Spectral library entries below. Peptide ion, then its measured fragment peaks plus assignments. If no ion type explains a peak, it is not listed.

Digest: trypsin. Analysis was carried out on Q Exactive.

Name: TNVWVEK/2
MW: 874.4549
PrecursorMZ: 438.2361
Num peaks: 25
102.055 82 imm(E)
129.103 744 y1-H2O
130.087 484 y1-NH3
147.113 700 y1
159.092 567 imm(W)
188.104 124 a2
199.072 170 b2-NH3
201.124 143 internal-VE-CO
214.119 79 internal-NV
216.099 999 b2
229.118 114 internal-VE
258.145 626 y2-H2O
276.156 727 y2
286.156 704 internal-VW
297.157 38 b3-H2O
315.167 81 b3
375.224 685 y3
400.199 133 internal-NVW
415.197 41 internal-WVE
499.265 44 internal-NVWV
544.274 36 y4-NH3
561.304 470 y4
660.372 251 y5
757.386 161 y6-NH3
774.414 78 y6
Certainty: 99%

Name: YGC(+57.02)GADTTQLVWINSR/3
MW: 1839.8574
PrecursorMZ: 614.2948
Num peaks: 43
101.070 116 imm(Q)
129.066 32 internal-GA
133.043 85 imm(C(cam))
136.076 291 imm(Y)
158.093 54 y1-NH3
159.092 292 imm(W)
175.120 109 y1
193.098 23 a2
202.082 30 internal-NS
212.104 30 internal-TQ-H2O
218.060 49 internal-GC(+57.02)
221.093 45 b2
230.114 47 internal-TQ
245.125 45 y2-NH3
258.161 33 internal-VW-CO
262.153 50 y2
272.176 111 internal-WI-CO
275.081 23 internal-GC(+57.02)G
286.156 72 internal-VW
289.098 34 internal-C(+57.02)GA
300.171 27 internal-WI
346.117 36 internal-GC(+57.02)GA
359.168 102 y3-NH3
376.195 181 y3
381.124 47 b3
399.239 25 internal-LVW
404.122 58 internal-C(+57.02)GAD
414.213 25 internal-WIN
472.251 26 y4-NH3
481.188 29 a5
489.279 389 y4
509.184 57 b5
624.210 73 b6
658.335 102 y5-NH3
675.359 999 y5
707.243 59 b7-H2O
725.255 30 b7
774.427 476 y6
808.299 40 b8-H2O
887.511 221 y7
936.357 49 b9-H2O
954.360 28 b9
1015.568 63 y8
Certainty: 99%